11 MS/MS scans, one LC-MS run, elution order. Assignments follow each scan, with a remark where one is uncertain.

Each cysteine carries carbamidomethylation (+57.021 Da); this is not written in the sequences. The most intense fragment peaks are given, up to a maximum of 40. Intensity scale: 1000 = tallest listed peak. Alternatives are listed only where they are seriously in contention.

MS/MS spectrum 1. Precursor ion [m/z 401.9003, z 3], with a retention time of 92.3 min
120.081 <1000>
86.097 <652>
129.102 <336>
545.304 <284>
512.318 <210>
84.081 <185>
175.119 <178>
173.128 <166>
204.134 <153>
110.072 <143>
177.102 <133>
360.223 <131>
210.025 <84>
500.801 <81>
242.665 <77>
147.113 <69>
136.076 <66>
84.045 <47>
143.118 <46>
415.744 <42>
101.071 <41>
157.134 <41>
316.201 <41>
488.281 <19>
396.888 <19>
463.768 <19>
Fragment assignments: 147.113 [y1 +K], 204.134 [y2 +G], 360.223 [y4 +GV], 488.281 [y6 +GA], 545.304 [y7 +G], 512.318 [b6], 129.102 [y1-H2O], 84.081 [Imm-K-NH3], 86.097 [Imm-L/I], 120.081 [Imm-F]
Putative peptide: GGKVGLFGGAGVGK, fairly high
Modifications: none | Mass error: +1.6 ppm | Cleavages seen: 6 of 13 | Protein: ATP synthase subunit beta (atpD, Q88BX4) | Protein's organism: Pseudomonas putida

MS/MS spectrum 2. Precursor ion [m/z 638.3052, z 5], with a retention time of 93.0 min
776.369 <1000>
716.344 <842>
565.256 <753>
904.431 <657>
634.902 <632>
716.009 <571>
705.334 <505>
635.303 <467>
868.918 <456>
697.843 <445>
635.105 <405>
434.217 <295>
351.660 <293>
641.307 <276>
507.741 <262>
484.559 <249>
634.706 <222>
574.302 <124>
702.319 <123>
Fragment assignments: 434.217 [y4], 565.256 [y5 +M], 702.319 [y6 +H], 351.660 [y6(2+)], 484.559 [y14(3+)], 641.307 [b11(2+)], 697.843 [b12(2+) +I], 868.918 [b16(2+)], 716.009 [b20(3+)], 634.706 [precursor-H2O(5+)], 634.902 [precursor-NH3(5+)], 635.105 [precursor-NH3(5+) 13C], 635.303 [precursor-NH3(5+) 13C2], 716.344 [b20(3+) 13C]
Putative peptide: SRGEGHRDICLIPSSAHGTNPATAHMAGMR, low

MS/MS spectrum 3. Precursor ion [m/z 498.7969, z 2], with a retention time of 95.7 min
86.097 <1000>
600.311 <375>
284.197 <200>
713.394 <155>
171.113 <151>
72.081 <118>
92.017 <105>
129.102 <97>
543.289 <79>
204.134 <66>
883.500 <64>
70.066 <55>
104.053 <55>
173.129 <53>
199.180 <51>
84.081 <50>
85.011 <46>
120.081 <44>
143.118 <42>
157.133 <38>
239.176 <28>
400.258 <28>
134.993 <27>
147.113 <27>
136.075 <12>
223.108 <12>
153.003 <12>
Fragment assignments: 147.113 [y1 +K], 204.134 [y2 +G], 543.289 [y6], 600.311 [y7 +G], 713.394 [y8 +L], 883.500 [y10 +GL], 171.113 [b2 +IG], 284.197 [b3 +L], 129.102 [y1-H2O], 143.118 [a2], 70.066 [Imm-P], 84.081 [Imm-K-NH3], 86.097 [Imm-L/I]
Putative peptide: IGLLGPNGAGK, high
Modifications: none | Mass error: +2.9 ppm | Cleavages seen: 7 of 10 | Protein: Probable ATP-binding protein YheS (yheS, Q88RD6) | Protein's organism: Pseudomonas putida

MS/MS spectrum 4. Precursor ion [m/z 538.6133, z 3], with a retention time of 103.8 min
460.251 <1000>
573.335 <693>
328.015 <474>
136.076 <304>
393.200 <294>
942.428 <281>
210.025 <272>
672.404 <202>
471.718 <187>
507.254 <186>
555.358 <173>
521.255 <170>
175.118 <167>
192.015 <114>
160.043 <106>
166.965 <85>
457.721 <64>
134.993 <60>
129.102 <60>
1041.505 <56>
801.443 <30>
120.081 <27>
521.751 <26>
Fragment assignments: 175.118 [y1 +R], 460.251 [y4 +GVE], 573.335 [y5 +L], 672.404 [y6 +V], 801.443 [y7 +E], 942.428 [b7], 471.718 [b7(2+)], 1041.505 [b8 +V], 521.255 [b8(2+)], 136.076 [Imm-Y]
Putative peptide: SKRDYYEVLGVER, fairly high
Modifications: none | Mass error: -1.8 ppm | Cleavages seen: 5 of 12 | Protein: Chaperone protein DnaJ (dnaJ, Q88DU3) | Protein's organism: Pseudomonas putida

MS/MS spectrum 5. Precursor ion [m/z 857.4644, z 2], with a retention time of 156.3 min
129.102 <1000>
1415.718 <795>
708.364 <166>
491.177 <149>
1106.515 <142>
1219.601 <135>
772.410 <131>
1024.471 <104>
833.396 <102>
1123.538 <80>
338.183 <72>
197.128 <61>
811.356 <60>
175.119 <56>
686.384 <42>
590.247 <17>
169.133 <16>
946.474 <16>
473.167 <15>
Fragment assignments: 175.119 [y1 +R], 833.396 [y7], 946.474 [y8 +I], 1106.515 [y9 +C], 1219.601 [y10 +L], 1415.718 [y12 +PV], 708.364 [y12(2+)], 772.410 [y13(2+) +K], 169.133 [PV-CO internal], 197.128 [PV internal]
Putative peptide: GLKPVLCIGETLEER, high
Modifications: only the fixed ones | Mass error: +0.7 ppm | Cleavages seen: 7 of 14 | Protein: Triosephosphate isomerase (tpiA, Q88DV4) | Protein's organism: Pseudomonas putida

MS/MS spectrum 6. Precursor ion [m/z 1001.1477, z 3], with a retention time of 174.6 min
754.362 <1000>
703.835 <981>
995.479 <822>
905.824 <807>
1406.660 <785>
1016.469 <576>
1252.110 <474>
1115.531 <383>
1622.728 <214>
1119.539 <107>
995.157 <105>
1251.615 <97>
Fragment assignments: 754.362 [y6], 1016.469 [y8 +DF], 1115.531 [y9 +V], 1406.660 [y12 +PGH], 703.835 [y12(2+)], 1622.728 [y14 +DT], 1251.615 [y21(2+)], 1119.539 [b10], 995.157 [precursor-H2O(3+)], 995.479 [precursor-NH3(3+)]
Putative peptide: AQDGKTYQLNFIDTPGHVDFTYEVSR, fairly high
Modifications: none | Mass error: -1.4 ppm | Cleavages seen: 7 of 25 | Protein: Elongation factor 4 (lepA, Q88MY7) | Protein's organism: Pseudomonas putida

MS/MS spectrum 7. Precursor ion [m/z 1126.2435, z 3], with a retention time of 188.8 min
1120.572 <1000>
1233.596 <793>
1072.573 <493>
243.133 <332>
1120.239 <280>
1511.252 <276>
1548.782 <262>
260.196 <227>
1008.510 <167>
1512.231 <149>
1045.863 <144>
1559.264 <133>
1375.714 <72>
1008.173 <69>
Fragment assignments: 260.196 [y2 +LK], 1233.596 [y11], 1511.252 [y28(2+)], 243.133 [b2 +EL], 1008.510 [b19(2+)], 1072.573 [b20(2+) +K], 1559.264 [b29(2+)], 1120.239 [precursor-H2O(3+)], 1120.572 [precursor-NH3(3+)]
Putative peptide: ELISNASDAADKLRFEALAKPELFEGDADLK, low

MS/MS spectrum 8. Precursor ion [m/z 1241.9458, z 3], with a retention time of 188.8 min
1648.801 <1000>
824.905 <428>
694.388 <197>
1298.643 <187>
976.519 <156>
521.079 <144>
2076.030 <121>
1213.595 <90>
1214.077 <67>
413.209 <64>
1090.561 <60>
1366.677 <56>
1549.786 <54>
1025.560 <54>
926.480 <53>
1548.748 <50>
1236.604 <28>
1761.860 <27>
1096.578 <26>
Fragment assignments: 413.209 [y3 +HEK], 694.388 [y6 +PAI], 976.519 [y9 +PAN], 1090.561 [y10 +N], 1366.677 [y12 +FE], 1648.801 [y15 +PGQ], 824.905 [y15(2+)], 1761.860 [y16 +L], 1213.595 [y21(2+)], 926.480 [b9], 1025.560 [b10 +V], 1298.643 [b13 +ASD], 2076.030 [b19]
Putative peptide: GAIEKANEIVASDPEQYFLPGQFENPANPAIHEK, fairly high
Modifications: none | Mass error: -1.6 ppm | Cleavages seen: 10 of 33 | Protein: Cysteine synthase (cysK, Q88E95) | Protein's organism: Pseudomonas putida

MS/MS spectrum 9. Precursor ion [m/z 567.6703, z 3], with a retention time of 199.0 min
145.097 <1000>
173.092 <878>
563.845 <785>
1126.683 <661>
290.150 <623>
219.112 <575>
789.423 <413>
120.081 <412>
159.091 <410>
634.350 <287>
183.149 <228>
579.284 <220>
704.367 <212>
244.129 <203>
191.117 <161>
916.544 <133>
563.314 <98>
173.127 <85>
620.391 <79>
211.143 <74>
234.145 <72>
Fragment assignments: 234.145 [y2 +SK], 916.544 [y8], 1126.683 [y10 +PI], 563.845 [y10(2+)], 620.391 [y11(2+) +L], 173.092 [b2 +TA], 244.129 [b3 +A], 145.097 [a2], 183.149 [LP-CO internal], 191.117 [AF-CO internal], 211.143 [LP internal], 219.112 [AF internal], 290.150 [AAF internal], 120.081 [Imm-F]
Putative peptide: TAAFALPILNKIDVSK, fairly high
Modifications: none | Mass error: +1.1 ppm | Cleavages seen: 6 of 15 | Protein: ATP-dependent RNA helicase DeaD (deaD, Q88LR1) | Protein's organism: Pseudomonas putida

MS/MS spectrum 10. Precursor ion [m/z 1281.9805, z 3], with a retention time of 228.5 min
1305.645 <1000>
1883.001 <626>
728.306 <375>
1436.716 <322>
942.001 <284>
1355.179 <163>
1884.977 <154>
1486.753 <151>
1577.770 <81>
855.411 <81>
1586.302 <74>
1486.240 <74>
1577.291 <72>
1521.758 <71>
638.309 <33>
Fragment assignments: 1883.001 [y18], 942.001 [y18(2+)], 1305.645 [y25(2+)], 1355.179 [y26(2+) +V], 1436.716 [y27(2+) +Y], 1486.240 [y28(2+) +V], 1521.758 [y29(2+) +A], 1577.291 [y30-NH3(2+)], 855.411 [b9-H2O], 1486.753 [y28(2+) 13C]
Putative peptide: EGSITSVQAVYVPADDLTDPSPATTFAHLDATVVLSR, low

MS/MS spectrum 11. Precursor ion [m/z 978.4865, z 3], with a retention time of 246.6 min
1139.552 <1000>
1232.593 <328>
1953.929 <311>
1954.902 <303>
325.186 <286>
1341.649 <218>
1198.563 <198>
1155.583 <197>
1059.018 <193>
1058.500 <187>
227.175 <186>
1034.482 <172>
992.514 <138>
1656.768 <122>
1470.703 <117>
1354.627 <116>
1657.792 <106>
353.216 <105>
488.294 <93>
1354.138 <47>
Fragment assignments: 488.294 [y4], 992.514 [y8], 1155.583 [y9 +Y], 1341.649 [y10 +W], 1470.703 [y11 +E], 1656.768 [y12 +W], 1953.929 [y15 +PEA], 1034.482 [y16(2+) +N], 1139.552 [y18(2+) +PI], 1232.593 [y20(2+) +GE], 1354.138 [y23(2+) +GSV], 227.175 [b2 +LL], 353.216 [b4-H2O], 325.186 [PIN internal]
Putative peptide: LLGSVGEPINPEAWEWYFEEVGQKR, fairly high
Modifications: none | Mass error: -0.6 ppm | Cleavages seen: 11 of 24 | Protein: Acetyl-coenzyme A synthetase 2 (acsA2, Q88DW6) | Protein's organism: Pseudomonas putida

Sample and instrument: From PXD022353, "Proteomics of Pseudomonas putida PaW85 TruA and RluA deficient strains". The sample analysed here came from Pseudomonas putida KT2440. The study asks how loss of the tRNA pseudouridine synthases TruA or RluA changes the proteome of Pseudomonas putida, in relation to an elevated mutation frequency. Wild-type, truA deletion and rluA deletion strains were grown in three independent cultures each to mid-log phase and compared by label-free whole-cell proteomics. Cleavage enzyme: trypsin. Instrument used: LTQ Orbitrap XL.